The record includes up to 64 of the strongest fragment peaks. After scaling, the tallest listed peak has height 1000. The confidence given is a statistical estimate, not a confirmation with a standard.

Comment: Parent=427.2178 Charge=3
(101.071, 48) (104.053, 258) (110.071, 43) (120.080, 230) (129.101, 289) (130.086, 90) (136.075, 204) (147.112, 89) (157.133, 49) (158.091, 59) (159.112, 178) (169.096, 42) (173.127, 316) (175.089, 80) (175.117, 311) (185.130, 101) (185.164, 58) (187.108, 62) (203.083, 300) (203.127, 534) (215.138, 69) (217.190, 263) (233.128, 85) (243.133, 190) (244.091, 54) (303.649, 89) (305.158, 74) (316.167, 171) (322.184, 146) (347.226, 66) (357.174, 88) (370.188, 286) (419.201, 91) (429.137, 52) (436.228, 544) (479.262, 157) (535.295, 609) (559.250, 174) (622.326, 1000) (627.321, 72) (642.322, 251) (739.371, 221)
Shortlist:
1. MALENVSVNFR - very likely, 90%
PTMs: none
Formula: C55H90N16O17S
Explained intensity: 58%
Bond coverage: 8 of 10
Residues the ladder does not order: M1-A2, E4-N5
Fragment annotation: imm(M) = 104.053 | imm(F) = 120.080 | y1-NH3 = 158.091 | int. VS-CO = 159.112 | int. VS-H2O = 169.096 | a2 = 175.089 | y1 = 175.117 | int. VS = 187.108 | b2 = 203.083 | int. LE-CO = 215.138 | int. LE = 243.133 | int. EN = 244.091 | y2-NH3 = 305.158 | b3 = 316.167 | y2 = 322.184 | int. LEN = 357.174 | y3-NH3 = 419.201 | y3 = 436.228 | y4 = 535.295 | b5 = 559.250 | y5 = 622.326

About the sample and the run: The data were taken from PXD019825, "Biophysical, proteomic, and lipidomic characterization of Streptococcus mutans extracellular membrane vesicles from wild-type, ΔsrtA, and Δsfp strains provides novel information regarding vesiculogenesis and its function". Organism of origin: Streptococcus mutans serotype C. The sample: material: cytoplasmic membrane; medium: Terleckyj defined medium; genotype: srtA deletion. The sample was digested using trypsin. Run on Q Exactive HF.